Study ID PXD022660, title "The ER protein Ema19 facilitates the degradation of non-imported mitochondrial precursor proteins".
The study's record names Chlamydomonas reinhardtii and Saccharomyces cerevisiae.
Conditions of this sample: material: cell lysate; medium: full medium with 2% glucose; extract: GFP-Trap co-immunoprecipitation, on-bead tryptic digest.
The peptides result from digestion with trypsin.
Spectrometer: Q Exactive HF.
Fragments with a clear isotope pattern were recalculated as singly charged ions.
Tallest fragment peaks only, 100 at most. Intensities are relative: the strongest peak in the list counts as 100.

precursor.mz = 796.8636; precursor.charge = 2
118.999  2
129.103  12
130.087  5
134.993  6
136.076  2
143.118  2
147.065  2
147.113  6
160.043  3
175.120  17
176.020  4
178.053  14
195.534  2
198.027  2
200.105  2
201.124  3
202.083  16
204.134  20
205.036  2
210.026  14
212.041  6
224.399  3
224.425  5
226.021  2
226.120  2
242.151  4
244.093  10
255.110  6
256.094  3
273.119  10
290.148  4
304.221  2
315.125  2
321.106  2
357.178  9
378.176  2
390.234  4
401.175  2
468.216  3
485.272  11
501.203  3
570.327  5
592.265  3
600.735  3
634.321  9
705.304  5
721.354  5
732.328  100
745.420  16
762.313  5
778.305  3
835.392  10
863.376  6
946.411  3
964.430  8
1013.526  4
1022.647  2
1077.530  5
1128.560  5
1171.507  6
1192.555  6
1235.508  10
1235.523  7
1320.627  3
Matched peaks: 129.103: y_1-H2O, 130.087: y_1-NH3, 147.113: y_1, 202.083: b_2, 204.134: y_2, 255.110: b_3-H2O, 256.094: b_3-NH3, 273.119: b_3, 357.178: int(QDL), 390.234: y_4, 401.175: b_4, 570.327: y_6-CH4SO, 634.321: y_6, 721.354: y_7, 835.392: y_8, 964.430: y_9, 1013.526: y_10-CH4SO, 1077.530: y_10, 1192.555: y_11, 1320.627: y_12
Proposed sequence: NSAQDLENSPM(+15.99)SVGK
Match probability: 99%
Alternatives: nothing close
Formula: C63H105N19O27S
Calculated monoisotopic mass: 1591.7148 Da
Mass error: -1.4 ppm
Matched intensity: 32%
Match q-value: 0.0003
Protein match: Protein CCC1 (CCC1, P47818)
Protein positions: 60-74
Protein's organism: Saccharomyces cerevisiae